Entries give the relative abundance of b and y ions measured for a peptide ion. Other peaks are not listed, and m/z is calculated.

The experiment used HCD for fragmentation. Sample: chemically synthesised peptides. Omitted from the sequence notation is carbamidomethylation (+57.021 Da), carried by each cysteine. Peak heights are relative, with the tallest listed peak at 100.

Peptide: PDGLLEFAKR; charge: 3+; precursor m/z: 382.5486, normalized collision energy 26
175.119 (28) = y1; 187.629 (5) = y3++; 213.087 (15) = b2; 261.163 (44) = y4++; 270.108 (19) = b3; 303.214 (20) = y2; 325.685 (13) = y5++; 374.251 (70) = y3; 382.227 (41) = y6++; 383.193 (44) = b4;
438.769 (10) = y7++; 467.279 (45) = y8++; 496.277 (23) = b5; 521.319 (100) = y4; 524.793 (77) = y9++; 625.319 (18) = b6; 650.362 (84) = y5; 763.446 (55) = y6; 876.530 (2) = y7

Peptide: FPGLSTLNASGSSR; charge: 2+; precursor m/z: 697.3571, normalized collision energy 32
175.119 (10) = y1; 245.128 (20) = b2; 262.151 (3) = y2; 302.150 (38) = b3; 349.183 (2) = y3; 406.204 (8) = y4; 415.234 (13) = b4; 493.237 (23) = y5; 502.266 (5) = b5; 564.274 (27) = y6;
623.823 (100) = y13++; 678.317 (52) = y7; 716.398 (2) = b7; 791.401 (33) = y8; 830.441 (2) = b8; 892.448 (41) = y9; 901.478 (1) = b9; 979.480 (100) = y10; 1092.564 (15) = y11; 1132.563 (4) = b12;
1149.586 (60) = y12; 1246.639 (8) = y13

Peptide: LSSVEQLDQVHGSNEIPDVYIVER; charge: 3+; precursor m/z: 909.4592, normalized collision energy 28
175.119 (5) = y1; 201.123 (14) = b2; 288.155 (6) = b3; 304.162 (3) = y2; 403.230 (3) = y3; 495.766 (27) = y8++; 516.314 (3) = y4; 644.325 (4) = b6; 679.377 (11) = y5; 747.863 (3) = b14++;
757.409 (4) = b7; 778.446 (9) = y6; 812.384 (19) = b15++; 814.407 (9) = y14++; 863.942 (9) = y15++; 868.926 (4) = b16++; 872.436 (5) = b8; 893.473 (5) = y7; 927.971 (7) = y16++; 985.484 (22) = y17++;
990.525 (100) = y8; 1042.026 (23) = y18++; 1099.563 (3) = b10; 1103.609 (6) = y9; 1106.032 (15) = b20++; 1106.056 (15) = y19++; 1162.574 (4) = b21++; 1170.577 (46) = y20++; 1220.111 (9) = y21++; 1232.652 (4) = y10;
1263.627 (12) = y22++; 1307.143 (11) = y23++; 1490.749 (7) = y13; 1627.807 (5) = y14

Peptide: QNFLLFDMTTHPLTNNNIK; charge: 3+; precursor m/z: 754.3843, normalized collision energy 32
147.113 (22) = y1; 243.109 (32) = b2; 260.197 (10) = y2; 374.240 (11) = y3; 390.177 (22) = b3; 457.259 (12) = y8++; 488.283 (8) = y4; 503.261 (5) = b4; 525.788 (9) = y9++; 602.326 (6) = y5;
626.836 (7) = y11++; 692.356 (14) = y12++; 703.373 (16) = y6; 749.870 (22) = y13++; 816.457 (10) = y7; 823.404 (47) = y14++; 878.441 (4) = b7; 879.946 (44) = y15++; 887.435 (3) = b15++; 913.510 (100) = y8;
936.488 (11) = y16++; 1010.022 (4) = y17++; 1050.569 (15) = y9; 1151.617 (9) = y10; 1252.664 (7) = y11

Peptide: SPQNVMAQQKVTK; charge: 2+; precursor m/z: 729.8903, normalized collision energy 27
147.113 (9) = y1; 248.160 (34) = y2; 347.229 (11) = y3; 427.194 (25) = b4; 526.262 (64) = b5; 603.382 (15) = y5; 606.314 (14) = b11++; 637.848 (32) = y11++; 657.302 (14) = b6; 686.374 (59) = y12++;
731.441 (11) = y6; 802.478 (47) = y7; 933.519 (100) = y8; 1032.587 (26) = y9; 1146.630 (28) = y10; 1211.620 (14) = b11; 1274.688 (10) = y11

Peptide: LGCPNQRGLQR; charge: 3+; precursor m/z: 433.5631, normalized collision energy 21
171.113 (8) = b2; 175.119 (1) = y1; 331.143 (14) = b3; 436.246 (2) = y7++; 484.773 (94) = y8++; 564.788 (44) = y9++; 593.299 (100) = y10++

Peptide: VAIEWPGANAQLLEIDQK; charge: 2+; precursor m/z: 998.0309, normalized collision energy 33
147.113 (9) = y1; 171.113 (18) = b2; 275.171 (13) = y2; 284.197 (26) = b3; 390.198 (15) = y3; 413.239 (31) = b4; 503.282 (13) = y4; 599.319 (14) = b5; 632.325 (21) = y5; 696.372 (3) = b6;
698.875 (30) = y13++; 745.409 (18) = y6; 791.915 (12) = y14++; 858.493 (17) = y7; 986.552 (6) = y8; 1057.589 (11) = y9; 1171.632 (9) = y10; 1242.669 (9) = y11; 1250.653 (3) = b12; 1299.690 (13) = y12;
1396.743 (100) = y13; 1582.822 (7) = y14